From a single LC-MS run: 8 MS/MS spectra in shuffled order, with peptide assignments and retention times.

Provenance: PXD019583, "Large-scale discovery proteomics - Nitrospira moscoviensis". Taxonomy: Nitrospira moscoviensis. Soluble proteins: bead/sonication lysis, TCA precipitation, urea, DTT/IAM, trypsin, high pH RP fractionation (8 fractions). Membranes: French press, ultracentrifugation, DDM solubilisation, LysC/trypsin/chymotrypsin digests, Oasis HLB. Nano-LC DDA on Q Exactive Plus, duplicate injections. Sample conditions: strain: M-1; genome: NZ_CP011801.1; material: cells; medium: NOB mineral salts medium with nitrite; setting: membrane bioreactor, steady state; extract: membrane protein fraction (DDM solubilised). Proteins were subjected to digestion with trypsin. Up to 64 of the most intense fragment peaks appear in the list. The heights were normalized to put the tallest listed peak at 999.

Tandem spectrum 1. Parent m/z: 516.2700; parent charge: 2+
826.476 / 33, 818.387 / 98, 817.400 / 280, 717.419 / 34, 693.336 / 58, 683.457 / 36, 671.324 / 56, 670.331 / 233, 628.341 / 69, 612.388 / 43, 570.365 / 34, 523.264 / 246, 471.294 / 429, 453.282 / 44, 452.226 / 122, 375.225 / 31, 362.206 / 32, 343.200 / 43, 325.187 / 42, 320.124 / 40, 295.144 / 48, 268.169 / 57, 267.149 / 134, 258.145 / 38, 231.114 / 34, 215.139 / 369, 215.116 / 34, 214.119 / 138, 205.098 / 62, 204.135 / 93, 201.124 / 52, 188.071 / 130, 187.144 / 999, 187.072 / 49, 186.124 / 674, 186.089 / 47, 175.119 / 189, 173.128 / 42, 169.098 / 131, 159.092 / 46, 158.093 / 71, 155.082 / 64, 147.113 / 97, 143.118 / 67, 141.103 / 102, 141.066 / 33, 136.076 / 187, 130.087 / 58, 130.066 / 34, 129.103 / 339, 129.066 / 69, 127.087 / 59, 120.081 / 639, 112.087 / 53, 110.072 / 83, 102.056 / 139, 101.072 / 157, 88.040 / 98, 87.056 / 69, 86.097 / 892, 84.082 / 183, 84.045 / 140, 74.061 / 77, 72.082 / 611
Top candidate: TLFFAGYGR (confidence 99%)
Peak identities:
826.476 / 33 <n/a>, 818.387 / 98 <n/a>, 817.400 / 280 <y7>, 717.419 / 34 <n/a>, 693.336 / 58 <n/a>, 683.457 / 36 <n/a>, 671.324 / 56 <n/a>, 670.331 / 233 <y6>, 628.341 / 69 <n/a>, 612.388 / 43 <n/a>, 570.365 / 34 <n/a>, 523.264 / 246 <y5>, 471.294 / 429 <n/a>, 453.282 / 44 <n/a>, 452.226 / 122 <y4>, 375.225 / 31 <n/a>, 362.206 / 32 <b3>, 343.200 / 43 <n/a>, 325.187 / 42 <n/a>, 320.124 / 40 <n/a>, 295.144 / 48 <int(FF)>, 268.169 / 57 <n/a>, 267.149 / 134 <int(FF-CO)>, 258.145 / 38 <n/a>, 231.114 / 34 <n/a>, 215.139 / 369 <b2>, 215.116 / 34 <y2-NH3>, 214.119 / 138 <n/a>, 205.098 / 62 <n/a>, 204.135 / 93 <n/a>, 201.124 / 52 <n/a>, 188.071 / 130 <n/a>, 187.144 / 999 <a2>, 187.072 / 49 <n/a>, 186.124 / 674 <n/a>, 186.089 / 47 <n/a>, 175.119 / 189 <y1>, 173.128 / 42 <n/a>, 169.098 / 131 <n/a>, 159.092 / 46 <n/a>, 158.093 / 71 <y1-NH3>, 155.082 / 64 <n/a>, 147.113 / 97 <n/a>, 143.118 / 67 <n/a>, 141.103 / 102 <n/a>, 141.066 / 33 <n/a>, 136.076 / 187 <immonium Y>, 130.087 / 58 <n/a>, 130.066 / 34 <n/a>, 129.103 / 339 <n/a>, 129.066 / 69 <int(AG)>, 127.087 / 59 <n/a>, 120.081 / 639 <immonium F>, 112.087 / 53 <immonium R-NH3>, 110.072 / 83 <n/a>, 102.056 / 139 <n/a>, 101.072 / 157 <int(AG-CO)>, 88.040 / 98 <n/a>, 87.056 / 69 <n/a>, 86.097 / 892 <immonium L/I>, 84.082 / 183 <n/a>, 84.045 / 140 <n/a>, 74.061 / 77 <a1>, 72.082 / 611 <n/a>
Elution time: 26.1 minutes

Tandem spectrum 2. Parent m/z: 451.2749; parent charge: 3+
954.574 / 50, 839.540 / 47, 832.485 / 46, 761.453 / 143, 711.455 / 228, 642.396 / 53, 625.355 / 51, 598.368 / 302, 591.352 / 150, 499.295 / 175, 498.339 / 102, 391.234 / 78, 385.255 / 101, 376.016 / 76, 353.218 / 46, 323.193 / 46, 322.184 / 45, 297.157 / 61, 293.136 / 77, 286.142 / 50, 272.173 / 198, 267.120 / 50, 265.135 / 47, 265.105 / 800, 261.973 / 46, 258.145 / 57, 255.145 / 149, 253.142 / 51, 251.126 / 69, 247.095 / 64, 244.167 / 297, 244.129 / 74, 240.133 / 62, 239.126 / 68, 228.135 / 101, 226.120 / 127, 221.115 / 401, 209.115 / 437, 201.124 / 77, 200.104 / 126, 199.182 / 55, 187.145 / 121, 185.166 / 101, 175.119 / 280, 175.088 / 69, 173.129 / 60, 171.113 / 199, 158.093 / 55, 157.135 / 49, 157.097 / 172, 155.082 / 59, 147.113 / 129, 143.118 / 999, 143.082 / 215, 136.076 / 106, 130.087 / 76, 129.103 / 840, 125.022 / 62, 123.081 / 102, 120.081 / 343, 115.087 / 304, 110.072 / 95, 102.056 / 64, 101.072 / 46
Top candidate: GIGVADKIVNLPR (confidence 99%)
Peak identities:
954.574 / 50 <y8>, 839.540 / 47 <y7>, 832.485 / 46 <n/a>, 761.453 / 143 <n/a>, 711.455 / 228 <y6>, 642.396 / 53 <n/a>, 625.355 / 51 <n/a>, 598.368 / 302 <y5>, 591.352 / 150 <y11^2>, 499.295 / 175 <y4>, 498.339 / 102 <n/a>, 391.234 / 78 <n/a>, 385.255 / 101 <y3>, 376.016 / 76 <n/a>, 353.218 / 46 <n/a>, 323.193 / 46 <n/a>, 322.184 / 45 <n/a>, 297.157 / 61 <n/a>, 293.136 / 77 <n/a>, 286.142 / 50 <int(VAD)>, 272.173 / 198 <y2>, 267.120 / 50 <n/a>, 265.135 / 47 <n/a>, 265.105 / 800 <n/a>, 261.973 / 46 <n/a>, 258.145 / 57 <n/a>, 255.145 / 149 <y2-NH3>, 253.142 / 51 <n/a>, 251.126 / 69 <n/a>, 247.095 / 64 <n/a>, 244.167 / 297 <n/a>, 244.129 / 74 <n/a>, 240.133 / 62 <n/a>, 239.126 / 68 <n/a>, 228.135 / 101 <b3>, 226.120 / 127 <n/a>, 221.115 / 401 <n/a>, 209.115 / 437 <n/a>, 201.124 / 77 <n/a>, 200.104 / 126 <n/a>, 199.182 / 55 <n/a>, 187.145 / 121 <n/a>, 185.166 / 101 <n/a>, 175.119 / 280 <y1>, 175.088 / 69 <n/a>, 173.129 / 60 <n/a>, 171.113 / 199 <b2>, 158.093 / 55 <y1-NH3>, 157.135 / 49 <n/a>, 157.097 / 172 <n/a>, 155.082 / 59 <n/a>, 147.113 / 129 <n/a>, 143.118 / 999 <a2>, 143.082 / 215 <n/a>, 136.076 / 106 <n/a>, 130.087 / 76 <n/a>, 129.103 / 840 <n/a>, 125.022 / 62 <n/a>, 123.081 / 102 <n/a>, 120.081 / 343 <n/a>, 115.087 / 304 <n/a>, 110.072 / 95 <n/a>, 102.056 / 64 <n/a>, 101.072 / 46 <n/a>
Elution time: 22.5 minutes

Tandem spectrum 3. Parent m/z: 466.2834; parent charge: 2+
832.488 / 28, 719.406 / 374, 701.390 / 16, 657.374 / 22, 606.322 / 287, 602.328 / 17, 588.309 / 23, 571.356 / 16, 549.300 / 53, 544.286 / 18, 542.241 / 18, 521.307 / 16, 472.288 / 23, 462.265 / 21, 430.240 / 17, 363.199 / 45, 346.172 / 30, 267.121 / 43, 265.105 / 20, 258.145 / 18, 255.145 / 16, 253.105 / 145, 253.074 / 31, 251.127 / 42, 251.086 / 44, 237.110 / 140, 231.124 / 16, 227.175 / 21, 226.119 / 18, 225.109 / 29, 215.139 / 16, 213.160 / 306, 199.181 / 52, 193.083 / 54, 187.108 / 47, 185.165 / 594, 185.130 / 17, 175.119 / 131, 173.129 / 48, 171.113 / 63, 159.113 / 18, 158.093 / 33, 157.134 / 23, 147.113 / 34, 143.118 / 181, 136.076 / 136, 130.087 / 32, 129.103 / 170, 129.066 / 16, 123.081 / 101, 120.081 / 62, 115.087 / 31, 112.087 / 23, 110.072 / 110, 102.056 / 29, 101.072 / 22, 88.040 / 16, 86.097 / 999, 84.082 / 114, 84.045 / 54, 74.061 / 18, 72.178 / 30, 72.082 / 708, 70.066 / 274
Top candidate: VLLGSVSTR (confidence 99%)
Peak identities:
832.488 / 28 <y8>, 719.406 / 374 <y7>, 701.390 / 16 <y7-H2O>, 657.374 / 22 <n/a>, 606.322 / 287 <y6>, 602.328 / 17 <n/a>, 588.309 / 23 <y6-H2O>, 571.356 / 16 <n/a>, 549.300 / 53 <y5>, 544.286 / 18 <n/a>, 542.241 / 18 <n/a>, 521.307 / 16 <n/a>, 472.288 / 23 <n/a>, 462.265 / 21 <y4>, 430.240 / 17 <n/a>, 363.199 / 45 <y3>, 346.172 / 30 <y3-NH3>, 267.121 / 43 <n/a>, 265.105 / 20 <n/a>, 258.145 / 18 <int(LGS)>, 255.145 / 16 <n/a>, 253.105 / 145 <n/a>, 253.074 / 31 <n/a>, 251.127 / 42 <n/a>, 251.086 / 44 <n/a>, 237.110 / 140 <n/a>, 231.124 / 16 <n/a>, 227.175 / 21 <int(LL)>, 226.119 / 18 <n/a>, 225.109 / 29 <n/a>, 215.139 / 16 <n/a>, 213.160 / 306 <b2>, 199.181 / 52 <int(LL-CO)>, 193.083 / 54 <n/a>, 187.108 / 47 <int(SV)>, 185.165 / 594 <a2>, 185.130 / 17 <n/a>, 175.119 / 131 <y1>, 173.129 / 48 <n/a>, 171.113 / 63 <int(LG)>, 159.113 / 18 <int(SV-CO)>, 158.093 / 33 <y1-NH3>, 157.134 / 23 <n/a>, 147.113 / 34 <n/a>, 143.118 / 181 <int(LG-CO)>, 136.076 / 136 <n/a>, 130.087 / 32 <n/a>, 129.103 / 170 <n/a>, 129.066 / 16 <n/a>, 123.081 / 101 <n/a>, 120.081 / 62 <n/a>, 115.087 / 31 <n/a>, 112.087 / 23 <immonium R-NH3>, 110.072 / 110 <n/a>, 102.056 / 29 <n/a>, 101.072 / 22 <n/a>, 88.040 / 16 <n/a>, 86.097 / 999 <immonium L/I>, 84.082 / 114 <n/a>, 84.045 / 54 <n/a>, 74.061 / 18 <immonium T>, 72.178 / 30 <n/a>, 72.082 / 708 <immonium V>, 70.066 / 274 <n/a>
Elution time: 15.2 minutes

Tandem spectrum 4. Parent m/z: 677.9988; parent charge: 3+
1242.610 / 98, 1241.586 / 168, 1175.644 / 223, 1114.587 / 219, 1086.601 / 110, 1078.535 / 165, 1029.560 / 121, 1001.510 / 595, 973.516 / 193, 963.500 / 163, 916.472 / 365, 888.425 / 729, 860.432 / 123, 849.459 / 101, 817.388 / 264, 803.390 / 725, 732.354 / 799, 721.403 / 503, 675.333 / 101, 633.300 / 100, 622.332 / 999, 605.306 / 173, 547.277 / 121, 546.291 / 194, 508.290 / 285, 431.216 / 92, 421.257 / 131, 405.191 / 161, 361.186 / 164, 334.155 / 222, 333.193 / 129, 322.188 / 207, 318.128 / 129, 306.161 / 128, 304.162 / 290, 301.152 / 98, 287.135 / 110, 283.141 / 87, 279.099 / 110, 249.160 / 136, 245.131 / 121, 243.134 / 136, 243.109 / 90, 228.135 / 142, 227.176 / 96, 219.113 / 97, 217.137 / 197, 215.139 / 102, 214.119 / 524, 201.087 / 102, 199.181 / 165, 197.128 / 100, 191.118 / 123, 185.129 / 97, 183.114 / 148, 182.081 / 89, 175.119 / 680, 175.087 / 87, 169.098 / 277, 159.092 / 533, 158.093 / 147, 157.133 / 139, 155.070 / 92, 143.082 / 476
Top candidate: AAAFWMIYDNQVNSVFR (confidence 99%)
Peak identities:
1242.610 / 98 <n/a>, 1241.586 / 168 <y10>, 1175.644 / 223 <n/a>, 1114.587 / 219 <n/a>, 1086.601 / 110 <n/a>, 1078.535 / 165 <y9>, 1029.560 / 121 <n/a>, 1001.510 / 595 <n/a>, 973.516 / 193 <n/a>, 963.500 / 163 <y8>, 916.472 / 365 <n/a>, 888.425 / 729 <n/a>, 860.432 / 123 <n/a>, 849.459 / 101 <y7>, 817.388 / 264 <n/a>, 803.390 / 725 <n/a>, 732.354 / 799 <n/a>, 721.403 / 503 <y6>, 675.333 / 101 <n/a>, 633.300 / 100 <n/a>, 622.332 / 999 <y5>, 605.306 / 173 <y5-NH3>, 547.277 / 121 <n/a>, 546.291 / 194 <n/a>, 508.290 / 285 <y4>, 431.216 / 92 <int(WMI)>, 421.257 / 131 <y3>, 405.191 / 161 <int(AFW)>, 361.186 / 164 <b4>, 334.155 / 222 <n/a>, 333.193 / 129 <a4>, 322.188 / 207 <y2>, 318.128 / 129 <n/a>, 306.161 / 128 <n/a>, 304.162 / 290 <n/a>, 301.152 / 98 <int(VNS)>, 287.135 / 110 <n/a>, 283.141 / 87 <int(VNS-H2O)>, 279.099 / 110 <n/a>, 249.160 / 136 <n/a>, 245.131 / 121 <n/a>, 243.134 / 136 <n/a>, 243.109 / 90 <n/a>, 228.135 / 142 <n/a>, 227.176 / 96 <n/a>, 219.113 / 97 <n/a>, 217.137 / 197 <n/a>, 215.139 / 102 <n/a>, 214.119 / 524 <b3>, 201.087 / 102 <n/a>, 199.181 / 165 <n/a>, 197.128 / 100 <n/a>, 191.118 / 123 <n/a>, 185.129 / 97 <n/a>, 183.114 / 148 <n/a>, 182.081 / 89 <n/a>, 175.119 / 680 <y1>, 175.087 / 87 <n/a>, 169.098 / 277 <n/a>, 159.092 / 533 <immonium W>, 158.093 / 147 <y1-NH3>, 157.133 / 139 <n/a>, 155.070 / 92 <n/a>, 143.082 / 476 <b2>
Elution time: 38.6 minutes

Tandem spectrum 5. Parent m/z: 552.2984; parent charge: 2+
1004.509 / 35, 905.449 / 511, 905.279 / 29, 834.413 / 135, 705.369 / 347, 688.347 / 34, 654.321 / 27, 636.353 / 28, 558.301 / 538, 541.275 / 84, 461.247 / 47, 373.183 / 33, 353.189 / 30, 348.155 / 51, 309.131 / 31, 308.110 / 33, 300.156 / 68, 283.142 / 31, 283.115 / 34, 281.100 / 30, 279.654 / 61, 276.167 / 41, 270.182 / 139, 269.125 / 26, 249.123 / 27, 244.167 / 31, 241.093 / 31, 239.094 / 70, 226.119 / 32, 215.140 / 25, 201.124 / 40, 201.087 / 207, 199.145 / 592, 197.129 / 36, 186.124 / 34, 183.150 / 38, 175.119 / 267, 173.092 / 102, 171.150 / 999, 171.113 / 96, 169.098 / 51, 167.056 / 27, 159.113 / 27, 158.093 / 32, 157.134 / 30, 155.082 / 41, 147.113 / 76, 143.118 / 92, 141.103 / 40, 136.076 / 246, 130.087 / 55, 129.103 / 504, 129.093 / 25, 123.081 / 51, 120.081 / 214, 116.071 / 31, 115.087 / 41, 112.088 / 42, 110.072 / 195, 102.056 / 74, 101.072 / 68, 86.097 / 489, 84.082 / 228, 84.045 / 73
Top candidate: VVAEFPANTR (confidence 99%)
Peak identities:
1004.509 / 35 <y9>, 905.449 / 511 <y8>, 905.279 / 29 <n/a>, 834.413 / 135 <y7>, 705.369 / 347 <y6>, 688.347 / 34 <y6-NH3>, 654.321 / 27 <n/a>, 636.353 / 28 <n/a>, 558.301 / 538 <y5>, 541.275 / 84 <y5-NH3>, 461.247 / 47 <y4>, 373.183 / 33 <y3-NH3>, 353.189 / 30 <y6^2>, 348.155 / 51 <int(AEF)>, 309.131 / 31 <n/a>, 308.110 / 33 <n/a>, 300.156 / 68 <int(VAE)>, 283.142 / 31 <int(PAN)>, 283.115 / 34 <n/a>, 281.100 / 30 <n/a>, 279.654 / 61 <y5^2>, 276.167 / 41 <y2>, 270.182 / 139 <b3>, 269.125 / 26 <n/a>, 249.123 / 27 <n/a>, 244.167 / 31 <n/a>, 241.093 / 31 <n/a>, 239.094 / 70 <n/a>, 226.119 / 32 <n/a>, 215.140 / 25 <n/a>, 201.124 / 40 <n/a>, 201.087 / 207 <int(AE)>, 199.145 / 592 <b2>, 197.129 / 36 <n/a>, 186.124 / 34 <n/a>, 183.150 / 38 <n/a>, 175.119 / 267 <y1>, 173.092 / 102 <int(AE-CO)>, 171.150 / 999 <a2>, 171.113 / 96 <int(VA)>, 169.098 / 51 <int(PA)>, 167.056 / 27 <n/a>, 159.113 / 27 <n/a>, 158.093 / 32 <y1-NH3>, 157.134 / 30 <n/a>, 155.082 / 41 <n/a>, 147.113 / 76 <n/a>, 143.118 / 92 <int(VA-CO)>, 141.103 / 40 <int(PA-CO)>, 136.076 / 246 <n/a>, 130.087 / 55 <n/a>, 129.103 / 504 <n/a>, 129.093 / 25 <n/a>, 123.081 / 51 <n/a>, 120.081 / 214 <immonium F>, 116.071 / 31 <n/a>, 115.087 / 41 <n/a>, 112.088 / 42 <immonium R-NH3>, 110.072 / 195 <n/a>, 102.056 / 74 <immonium E>, 101.072 / 68 <n/a>, 86.097 / 489 <n/a>, 84.082 / 228 <n/a>, 84.045 / 73 <immonium E-H2O>
Elution time: 15.6 minutes

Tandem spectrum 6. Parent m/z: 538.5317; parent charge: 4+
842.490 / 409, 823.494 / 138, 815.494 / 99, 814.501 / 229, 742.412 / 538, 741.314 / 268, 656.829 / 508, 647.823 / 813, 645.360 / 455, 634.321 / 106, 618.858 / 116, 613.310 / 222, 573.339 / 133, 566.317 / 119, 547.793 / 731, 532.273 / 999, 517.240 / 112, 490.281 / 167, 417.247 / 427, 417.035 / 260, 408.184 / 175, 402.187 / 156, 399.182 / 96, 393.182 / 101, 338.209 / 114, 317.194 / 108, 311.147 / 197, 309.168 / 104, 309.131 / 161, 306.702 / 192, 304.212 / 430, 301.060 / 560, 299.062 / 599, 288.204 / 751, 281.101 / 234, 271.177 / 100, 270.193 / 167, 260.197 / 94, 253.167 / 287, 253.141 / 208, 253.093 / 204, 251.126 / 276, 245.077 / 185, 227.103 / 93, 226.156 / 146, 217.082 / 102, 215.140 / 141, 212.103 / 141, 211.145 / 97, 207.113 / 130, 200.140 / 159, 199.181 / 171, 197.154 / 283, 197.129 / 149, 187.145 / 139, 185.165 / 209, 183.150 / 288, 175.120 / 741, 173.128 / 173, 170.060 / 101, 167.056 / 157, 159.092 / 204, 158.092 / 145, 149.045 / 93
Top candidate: LRPYVNVHDMSPPIDELR (confidence 99%)
Peak identities:
842.490 / 409 <b7>, 823.494 / 138 <n/a>, 815.494 / 99 <n/a>, 814.501 / 229 <a7>, 742.412 / 538 <y6>, 741.314 / 268 <n/a>, 656.829 / 508 <b11^2>, 647.823 / 813 <b11-H2O^2>, 645.360 / 455 <y5>, 634.321 / 106 <n/a>, 618.858 / 116 <n/a>, 613.310 / 222 <b10^2>, 573.339 / 133 <n/a>, 566.317 / 119 <n/a>, 547.793 / 731 <b9^2>, 532.273 / 999 <y4>, 517.240 / 112 <n/a>, 490.281 / 167 <b8^2>, 417.247 / 427 <y3>, 417.035 / 260 <n/a>, 408.184 / 175 <n/a>, 402.187 / 156 <n/a>, 399.182 / 96 <n/a>, 393.182 / 101 <n/a>, 338.209 / 114 <n/a>, 317.194 / 108 <n/a>, 311.147 / 197 <n/a>, 309.168 / 104 <n/a>, 309.131 / 161 <n/a>, 306.702 / 192 <n/a>, 304.212 / 430 <n/a>, 301.060 / 560 <n/a>, 299.062 / 599 <n/a>, 288.204 / 751 <y2>, 281.101 / 234 <n/a>, 271.177 / 100 <y2-NH3>, 270.193 / 167 <b2>, 260.197 / 94 <n/a>, 253.167 / 287 <b2-NH3>, 253.141 / 208 <n/a>, 253.093 / 204 <int(HD)>, 251.126 / 276 <n/a>, 245.077 / 185 <int(DE)>, 227.103 / 93 <n/a>, 226.156 / 146 <n/a>, 217.082 / 102 <int(DE-CO)>, 215.140 / 141 <n/a>, 212.103 / 141 <n/a>, 211.145 / 97 <int(PI)>, 207.113 / 130 <n/a>, 200.140 / 159 <n/a>, 199.181 / 171 <n/a>, 197.154 / 283 <n/a>, 197.129 / 149 <n/a>, 187.145 / 139 <n/a>, 185.165 / 209 <n/a>, 183.150 / 288 <int(PI-CO)>, 175.120 / 741 <y1>, 173.128 / 173 <n/a>, 170.060 / 101 <n/a>, 167.056 / 157 <n/a>, 159.092 / 204 <n/a>, 158.092 / 145 <y1-NH3>, 149.045 / 93 <n/a>
Elution time: 25.6 minutes

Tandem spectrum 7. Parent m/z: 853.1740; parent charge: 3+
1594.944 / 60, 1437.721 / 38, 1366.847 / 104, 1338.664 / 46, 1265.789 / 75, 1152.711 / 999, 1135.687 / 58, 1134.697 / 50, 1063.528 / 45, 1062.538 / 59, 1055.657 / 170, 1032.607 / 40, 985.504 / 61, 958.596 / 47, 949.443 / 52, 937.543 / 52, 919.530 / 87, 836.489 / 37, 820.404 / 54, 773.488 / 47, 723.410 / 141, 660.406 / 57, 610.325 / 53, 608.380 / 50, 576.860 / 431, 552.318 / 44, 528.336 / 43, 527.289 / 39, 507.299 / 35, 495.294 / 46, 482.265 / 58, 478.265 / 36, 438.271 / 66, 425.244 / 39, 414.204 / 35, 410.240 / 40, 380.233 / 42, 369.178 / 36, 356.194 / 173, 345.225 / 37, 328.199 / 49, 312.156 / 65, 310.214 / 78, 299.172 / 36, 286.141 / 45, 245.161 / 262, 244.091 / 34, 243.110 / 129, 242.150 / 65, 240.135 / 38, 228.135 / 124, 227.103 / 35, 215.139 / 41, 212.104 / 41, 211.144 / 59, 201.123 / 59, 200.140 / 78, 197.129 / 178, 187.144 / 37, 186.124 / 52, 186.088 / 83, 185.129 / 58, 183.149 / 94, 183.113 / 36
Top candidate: LGGQPVLQGIDLTIPPGKLTTIIGR (confidence 99%)
Peak identities:
1594.944 / 60 <y15>, 1437.721 / 38 <n/a>, 1366.847 / 104 <y13>, 1338.664 / 46 <n/a>, 1265.789 / 75 <y12>, 1152.711 / 999 <y11>, 1135.687 / 58 <y11-NH3>, 1134.697 / 50 <y11-H2O>, 1063.528 / 45 <n/a>, 1062.538 / 59 <n/a>, 1055.657 / 170 <y10>, 1032.607 / 40 <n/a>, 985.504 / 61 <n/a>, 958.596 / 47 <y9>, 949.443 / 52 <n/a>, 937.543 / 52 <n/a>, 919.530 / 87 <n/a>, 836.489 / 37 <n/a>, 820.404 / 54 <n/a>, 773.488 / 47 <y7>, 723.410 / 141 <n/a>, 660.406 / 57 <y6>, 610.325 / 53 <n/a>, 608.380 / 50 <int(PVLQGI)>, 576.860 / 431 <y11^2>, 552.318 / 44 <b6>, 528.336 / 43 <y10^2>, 527.289 / 39 <n/a>, 507.299 / 35 <n/a>, 495.294 / 46 <int(PVLQG)>, 482.265 / 58 <n/a>, 478.265 / 36 <n/a>, 438.271 / 66 <int(QPVL)>, 425.244 / 39 <n/a>, 414.204 / 35 <n/a>, 410.240 / 40 <n/a>, 380.233 / 42 <n/a>, 369.178 / 36 <n/a>, 356.194 / 173 <b4>, 345.225 / 37 <y3>, 328.199 / 49 <y3-NH3>, 312.156 / 65 <n/a>, 310.214 / 78 <int(PVL)>, 299.172 / 36 <int(LQG)>, 286.141 / 45 <int(GID)>, 245.161 / 262 <n/a>, 244.091 / 34 <n/a>, 243.110 / 129 <int(GGQ)>, 242.150 / 65 <int(LQ)>, 240.135 / 38 <n/a>, 228.135 / 124 <b3>, 227.103 / 35 <n/a>, 215.139 / 41 <int(LT)>, 212.104 / 41 <n/a>, 211.144 / 59 <int(IP)>, 201.123 / 59 <n/a>, 200.140 / 78 <a3>, 197.129 / 178 <int(PV)>, 187.144 / 37 <int(LT-CO)>, 186.124 / 52 <int(GK)>, 186.088 / 83 <int(GQ)>, 185.129 / 58 <n/a>, 183.149 / 94 <int(IP-CO)>, 183.113 / 36 <n/a>
Elution time: 36.3 minutes

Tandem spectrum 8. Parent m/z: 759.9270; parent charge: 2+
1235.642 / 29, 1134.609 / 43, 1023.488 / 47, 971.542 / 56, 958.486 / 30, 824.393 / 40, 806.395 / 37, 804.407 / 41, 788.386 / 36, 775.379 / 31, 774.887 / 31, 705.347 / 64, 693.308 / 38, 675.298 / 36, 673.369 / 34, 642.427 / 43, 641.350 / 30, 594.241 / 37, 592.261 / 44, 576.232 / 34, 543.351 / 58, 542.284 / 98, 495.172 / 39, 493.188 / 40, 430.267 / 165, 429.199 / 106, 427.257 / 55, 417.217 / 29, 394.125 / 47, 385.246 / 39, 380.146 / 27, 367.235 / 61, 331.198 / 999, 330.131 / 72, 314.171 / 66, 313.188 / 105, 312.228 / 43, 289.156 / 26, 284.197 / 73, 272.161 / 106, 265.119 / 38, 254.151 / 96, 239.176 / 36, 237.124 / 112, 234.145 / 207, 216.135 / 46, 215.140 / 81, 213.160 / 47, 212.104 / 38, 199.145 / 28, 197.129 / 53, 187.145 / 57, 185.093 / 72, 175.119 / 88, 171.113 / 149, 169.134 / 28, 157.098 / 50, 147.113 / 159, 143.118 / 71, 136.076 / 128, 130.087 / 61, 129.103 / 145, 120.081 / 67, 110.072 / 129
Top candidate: LGLTYDDVVLVPSK (confidence 99%)
Peak identities:
1235.642 / 29 <n/a>, 1134.609 / 43 <y10>, 1023.488 / 47 <n/a>, 971.542 / 56 <y9>, 958.486 / 30 <b9-H2O>, 824.393 / 40 <n/a>, 806.395 / 37 <n/a>, 804.407 / 41 <n/a>, 788.386 / 36 <n/a>, 775.379 / 31 <n/a>, 774.887 / 31 <n/a>, 705.347 / 64 <n/a>, 693.308 / 38 <n/a>, 675.298 / 36 <n/a>, 673.369 / 34 <n/a>, 642.427 / 43 <n/a>, 641.350 / 30 <n/a>, 594.241 / 37 <n/a>, 592.261 / 44 <n/a>, 576.232 / 34 <n/a>, 543.351 / 58 <y5>, 542.284 / 98 <n/a>, 495.172 / 39 <int(TYDD)>, 493.188 / 40 <n/a>, 430.267 / 165 <y4>, 429.199 / 106 <int(DDVV)>, 427.257 / 55 <int(DVVL)>, 417.217 / 29 <n/a>, 394.125 / 47 <int(YDD)>, 385.246 / 39 <b4>, 380.146 / 27 <int(TYD)>, 367.235 / 61 <b4-H2O>, 331.198 / 999 <y3>, 330.131 / 72 <int(DDV)>, 314.171 / 66 <y3-NH3>, 313.188 / 105 <y3-H2O>, 312.228 / 43 <int(VVL)>, 289.156 / 26 <n/a>, 284.197 / 73 <b3>, 272.161 / 106 <int(GLT)>, 265.119 / 38 <int(TY)>, 254.151 / 96 <int(GLT-H2O)>, 239.176 / 36 <n/a>, 237.124 / 112 <int(TY-CO)>, 234.145 / 207 <y2>, 216.135 / 46 <y2-H2O>, 215.140 / 81 <int(LT)>, 213.160 / 47 <int(VL)>, 212.104 / 38 <n/a>, 199.145 / 28 <int(VV)>, 197.129 / 53 <int(VP)>, 187.145 / 57 <int(LT-CO)>, 185.093 / 72 <int(PS)>, 175.119 / 88 <n/a>, 171.113 / 149 <b2>, 169.134 / 28 <int(VP-CO)>, 157.098 / 50 <int(PS-CO)>, 147.113 / 159 <y1>, 143.118 / 71 <a2>, 136.076 / 128 <immonium Y>, 130.087 / 61 <y1-NH3>, 129.103 / 145 <y1-H2O>, 120.081 / 67 <n/a>, 110.072 / 129 <n/a>
Elution time: 31.4 minutes